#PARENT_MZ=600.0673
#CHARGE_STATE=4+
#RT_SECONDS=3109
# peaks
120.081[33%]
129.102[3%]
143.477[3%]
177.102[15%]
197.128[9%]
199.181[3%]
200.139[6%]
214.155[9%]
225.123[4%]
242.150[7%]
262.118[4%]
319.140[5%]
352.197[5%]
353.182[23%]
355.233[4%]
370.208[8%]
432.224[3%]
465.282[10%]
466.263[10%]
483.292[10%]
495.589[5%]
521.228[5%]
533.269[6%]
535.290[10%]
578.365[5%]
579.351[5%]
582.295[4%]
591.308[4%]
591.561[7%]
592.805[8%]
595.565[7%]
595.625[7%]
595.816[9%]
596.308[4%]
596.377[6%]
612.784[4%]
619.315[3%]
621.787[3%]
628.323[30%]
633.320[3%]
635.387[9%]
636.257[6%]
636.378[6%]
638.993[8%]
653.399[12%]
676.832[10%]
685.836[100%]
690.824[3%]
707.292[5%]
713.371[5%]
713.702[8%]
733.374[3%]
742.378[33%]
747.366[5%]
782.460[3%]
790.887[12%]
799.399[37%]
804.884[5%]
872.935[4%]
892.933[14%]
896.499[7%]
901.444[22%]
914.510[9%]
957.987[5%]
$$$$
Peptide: QLQLLGFNIDADTEKREHAAK 0.99
PTMs: none; Precursor error: -2.0 ppm; Species: Caenorhabditis elegans; Residues the ladder does not order: Q1-L2, T13-K21
Matched peaks:
120.081 imm F
129.102 y_1-H2O
200.139 y_2-H2O
214.155 a_2
225.123 b_2-NH3
242.150 b_2
262.118 internal-FN
319.140 internal-GFN
352.197 b_3-H2O
353.182 b_3-NH3
355.233 internal-LQL
370.208 b_3
432.224 internal-LGFN
465.282 b_4-H2O
466.263 b_4-NH3
483.292 b_4
533.269 y_14^3
535.290 y_9^2
578.365 b_5-H2O
579.351 b_5-NH3
582.295 y_15^3
592.805 y_10^2
595.565 precursor-H2O^4
595.816 precursor-NH3^4
596.377 b_5
619.315 y_11-H2O^2
628.323 y_11^2
635.387 b_6-H2O
636.378 b_6-NH3
638.993 y_17^3
653.399 b_6
676.832 y_12-H2O^2
685.836 y_12^2
733.374 y_13-H2O^2
742.378 y_13^2
782.460 b_7-H2O
790.887 y_14-NH3^2
799.399 y_14^2
872.935 y_15^2
892.933 y_16-NH3^2
896.499 b_8-H2O
901.444 y_16^2
914.510 b_8
957.987 y_17^2

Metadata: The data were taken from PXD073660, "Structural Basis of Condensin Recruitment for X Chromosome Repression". This one is from Caenorhabditis elegans. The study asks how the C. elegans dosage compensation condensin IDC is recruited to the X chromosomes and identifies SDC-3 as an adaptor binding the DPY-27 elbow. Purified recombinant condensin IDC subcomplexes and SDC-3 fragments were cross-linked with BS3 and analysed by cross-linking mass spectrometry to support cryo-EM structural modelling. Experimental condition: treatment: BS3 cross-linking; dose: 0.5 mM BS3; extract: in-gel trypsin digest of cross-linked bands. The proteins underwent trypsin digestion. Instrument of acquisition: Orbitrap Ascend.